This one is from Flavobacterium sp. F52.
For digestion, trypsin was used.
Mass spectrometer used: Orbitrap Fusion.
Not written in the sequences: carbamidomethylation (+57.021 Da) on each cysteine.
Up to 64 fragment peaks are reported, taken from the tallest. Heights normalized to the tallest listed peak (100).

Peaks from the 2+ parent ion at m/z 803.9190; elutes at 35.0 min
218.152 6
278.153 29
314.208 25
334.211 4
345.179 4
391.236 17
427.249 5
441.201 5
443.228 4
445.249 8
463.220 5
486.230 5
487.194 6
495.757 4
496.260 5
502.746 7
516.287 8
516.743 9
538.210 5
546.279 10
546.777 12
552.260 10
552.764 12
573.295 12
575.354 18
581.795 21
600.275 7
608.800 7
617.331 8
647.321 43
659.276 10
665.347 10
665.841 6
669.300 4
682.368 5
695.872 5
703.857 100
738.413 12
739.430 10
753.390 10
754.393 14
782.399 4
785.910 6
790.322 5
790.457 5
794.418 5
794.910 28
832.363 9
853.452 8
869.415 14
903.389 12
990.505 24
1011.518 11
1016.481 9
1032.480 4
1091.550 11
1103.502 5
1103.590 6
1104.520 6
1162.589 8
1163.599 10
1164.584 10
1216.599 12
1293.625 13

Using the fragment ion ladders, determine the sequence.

The precursor's neutral mass is 1605.823 Da, given m/z 803.9190 and charge 2+.

The y series goes from the C-terminus, and its starting value is water plus a proton (19.018):
y2 278.153: +259.135 = maybe K + M; order not shown
y3 391.236: +113.083 = L/I
y5 575.354: +184.118 = maybe A + L/I; order not shown
y6 738.413: +163.059 = Y
y7 853.452: +115.039 = D
y8 990.505: +137.053 = H
y9 1091.550: +101.045 = T
y10 1162.589: +71.039 = A
y11 1293.625: +131.036 = M
Intact peptide (MH+) less the final y ion: 313.21 = a stretch of undetermined residues

For the b series, read from the N-terminus and start from a proton (1.007):
b ion 314.208: +313.201 = a stretch of undetermined residues
b ion 445.249: +131.041 = M
b ion 516.287: +71.038 = A
b ion 617.331: +101.044 = T
b ion 754.393: +137.062 = H
b ion 869.415: +115.022 = D
b ion 1032.480: +163.065 = Y
b ion 1103.502: +71.022 = A
b ion 1216.599: +113.097 = L/I
The whole peptide (MH+ - H2O) lies 372.22 above the last b ion, matching a stretch of undetermined residues

These singly charged ions give only part of the sequence: <313.201>MATHDYALL<259.135>. Each L may be isoleucine.

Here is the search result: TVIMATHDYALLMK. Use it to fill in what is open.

313.201 Da is TVI, whose residues add up to 313.200.
259.135 Da is MK, whose residues add up to 259.135.
Its calculated mass is 1605.826 Da, and the precursor gives 1605.823.

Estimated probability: 95%
Peak identities: y2+ +MK 278.153, y3+ +L 391.236, y5+ +AL 575.354, y6+ +Y 738.413, y7+ +D 853.452, y8+ +H 990.505, y8++ 495.757, y9+ +T 1091.550, y9++ 546.279, y10+ +A 1162.589, y10++ 581.795, y11+ +M 1293.625, y11++ 647.321, y12++ +I 703.857, y13++ +V 753.390, b3+ +TVI 314.208, b4+ +M 445.249, b5+ +A 516.287, b6+ +T 617.331, b7+ +H 754.393, b8+ +D 869.415, b9+ +Y 1032.480, b9++ 516.743, b10+ +A 1103.502, b10++ 552.260, b11+ +L 1216.599, b11++ 608.800, b12++ +L 665.347, y10-NH3++ 573.295, precursor-H2O++ 794.910, int. DYAL 463.220, int. HDYA 487.194, y8++ M+1 496.260, y9++ M+1 546.777, b10++ M+1 552.764, y10+ M+1 1163.599